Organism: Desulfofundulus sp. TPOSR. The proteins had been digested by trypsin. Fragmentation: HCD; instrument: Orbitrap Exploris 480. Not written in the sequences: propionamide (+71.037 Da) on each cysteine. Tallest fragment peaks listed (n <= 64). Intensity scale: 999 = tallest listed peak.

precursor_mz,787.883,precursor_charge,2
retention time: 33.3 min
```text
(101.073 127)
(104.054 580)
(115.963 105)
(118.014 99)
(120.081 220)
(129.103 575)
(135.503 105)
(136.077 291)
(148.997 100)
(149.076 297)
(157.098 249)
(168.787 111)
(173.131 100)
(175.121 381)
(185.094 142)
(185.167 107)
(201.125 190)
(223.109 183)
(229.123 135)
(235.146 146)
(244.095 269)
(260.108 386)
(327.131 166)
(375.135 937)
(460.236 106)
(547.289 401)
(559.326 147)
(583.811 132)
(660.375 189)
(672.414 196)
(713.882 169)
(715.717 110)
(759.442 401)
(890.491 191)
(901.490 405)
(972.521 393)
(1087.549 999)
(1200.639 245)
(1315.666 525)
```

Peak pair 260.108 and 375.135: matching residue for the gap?
With a residue mass of 115.027, aspartate (D) matches the gap of 115.027.

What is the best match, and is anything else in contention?
1. MQDLN(+0.98)ANDIEAAIR | 99%

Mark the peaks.
* 175.121 = y1
* 559.326 = y5
* 672.414 = y6
* 901.490 = y8
* 972.521 = y9
* 1087.549 = y10
* 1200.639 = y11
* 1315.666 = y12
* 260.108 = b2
* 375.135 = b3
* 201.125 = DL-CO internal
* 229.123 = DL internal
* 244.095 = QD internal
* 101.073 = Q immonium
* 104.054 = M immonium

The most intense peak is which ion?
m/z 1087.549 is due to y10, that is, the last 10 residues (NANDIEAAIR), charge 1+.

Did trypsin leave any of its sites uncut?
Zero.

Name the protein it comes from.
Large ribosomal subunit protein uL11 (rplK, A0A1M6LZB5, Desulfofundulus thermosubterraneus), residues 113 to 126.